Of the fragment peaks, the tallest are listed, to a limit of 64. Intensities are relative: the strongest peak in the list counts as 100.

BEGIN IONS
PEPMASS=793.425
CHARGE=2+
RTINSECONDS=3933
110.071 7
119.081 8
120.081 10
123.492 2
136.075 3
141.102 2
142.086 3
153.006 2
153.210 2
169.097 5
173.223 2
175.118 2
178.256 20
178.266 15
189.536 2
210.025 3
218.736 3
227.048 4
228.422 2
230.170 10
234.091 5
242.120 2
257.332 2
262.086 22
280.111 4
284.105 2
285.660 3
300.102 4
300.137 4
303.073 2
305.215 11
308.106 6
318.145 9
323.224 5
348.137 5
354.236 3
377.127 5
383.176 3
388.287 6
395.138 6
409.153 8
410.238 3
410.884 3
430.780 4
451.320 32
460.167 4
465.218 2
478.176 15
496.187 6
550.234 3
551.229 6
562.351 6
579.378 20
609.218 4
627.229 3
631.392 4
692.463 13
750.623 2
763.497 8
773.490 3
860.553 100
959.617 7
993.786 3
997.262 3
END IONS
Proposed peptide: TC(cam)FSMVPALQK(tmtpro), 99%
Modifications: carbamidomethylation on C2 and a TMTpro tag on K11
Elemental formula: C64[13C]7H117N15[15N]2O19S2
Monoisotopic mass: 1584.8329 Da
Intensity explained: 65%
Protein's organism: Mus musculus
Observed mass: 1584.835 Da
Peak identities: Imm-F 120.081 | internal-PA-CO 141.102 | internal-PA 169.097 | a2 234.091 | b2 262.086 | internal-C(cam)F-CO 280.111 | cleaved tag 305.215 | internal-C(cam)F 308.106 | internal-C(cam)FS-H2O 377.127 | internal-C(cam)FS 395.138 | b3 409.153 | internal-PALQ 410.238 | y5++ 430.780 | y1 451.320 | internal-FSMV 465.218 | b4-H2O 478.176 | b4 496.187 | y2-NH3 562.351 | y2 579.378 | b5-H2O 609.218 | b5 627.229 | y3 692.463 | y4 763.497 | y5 860.553 | y6 959.617

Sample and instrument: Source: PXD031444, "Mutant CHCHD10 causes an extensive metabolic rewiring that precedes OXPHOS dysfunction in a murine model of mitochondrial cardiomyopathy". Biological source: Mus musculus. Experimental condition: material: heart. Protein cleavage by trypsin. MS instrument: Orbitrap Fusion Lumos | fragmentation: HCD.